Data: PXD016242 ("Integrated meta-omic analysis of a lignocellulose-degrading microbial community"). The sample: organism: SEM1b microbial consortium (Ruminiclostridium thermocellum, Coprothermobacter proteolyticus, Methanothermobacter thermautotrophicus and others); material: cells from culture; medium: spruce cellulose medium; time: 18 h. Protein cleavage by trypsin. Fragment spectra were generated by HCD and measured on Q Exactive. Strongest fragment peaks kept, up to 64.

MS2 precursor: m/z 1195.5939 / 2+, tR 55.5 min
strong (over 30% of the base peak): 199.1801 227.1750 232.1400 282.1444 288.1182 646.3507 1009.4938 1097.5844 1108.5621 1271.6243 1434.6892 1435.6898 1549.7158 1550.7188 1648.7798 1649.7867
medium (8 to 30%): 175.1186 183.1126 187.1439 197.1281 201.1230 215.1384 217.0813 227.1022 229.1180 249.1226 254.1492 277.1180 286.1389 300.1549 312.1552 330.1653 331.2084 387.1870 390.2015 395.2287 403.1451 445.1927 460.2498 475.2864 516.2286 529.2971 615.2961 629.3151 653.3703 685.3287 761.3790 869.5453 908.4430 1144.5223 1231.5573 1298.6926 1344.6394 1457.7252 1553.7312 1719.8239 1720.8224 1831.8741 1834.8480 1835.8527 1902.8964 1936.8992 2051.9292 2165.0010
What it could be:
* LILDTDAVDYYVTFDSVEVGR (high)
Modified residues: none
Chemical formula: C108H164N24O37
Theoretical neutral mass: 2389.1689 Da
Error: +1.8 ppm
Bonds covered: 17 of 20
Protein: Periplasmic sugar-binding protein (rbsB, B5Y8T2)
Taxon: Coprothermobacter proteolyticus
Residues whose order the peaks leave open: L3-T5
Explained peaks:
m/z 175.1186: y_1
m/z 232.1400: y_2
m/z 331.2084: y_3
m/z 460.2498: y_4
m/z 646.3507: y_6
m/z 761.3790: y_7
m/z 908.4430: y_8
m/z 1009.4938: y_9
m/z 1108.5621: y_10
m/z 1271.6243: y_11
m/z 1434.6892: y_12
m/z 1549.7158: y_13
m/z 1648.7798: y_14
m/z 1719.8239: y_15
m/z 1834.8480: y_16
m/z 227.1750: b_2
m/z 1831.8741: b_16
m/z 199.1801: a_2
m/z 183.1126: internal VT-H2O
m/z 201.1230: internal VT
m/z 217.0813: internal DT
m/z 229.1180: internal LD
m/z 249.1226: internal TF
m/z 286.1389: internal DAV
m/z 288.1182: internal TDA
m/z 312.1552: internal LDT-H2O
m/z 330.1653: internal LDT
m/z 387.1870: internal TDAV
m/z 403.1451: internal DTDA
m/z 445.1927: internal LDTD
m/z 1435.6898: y_12 isotope
m/z 1550.7188: y_13 isotope
m/z 1649.7867: y_14 isotope
m/z 1720.8224: y_15 isotope
m/z 1835.8527: y_16 isotope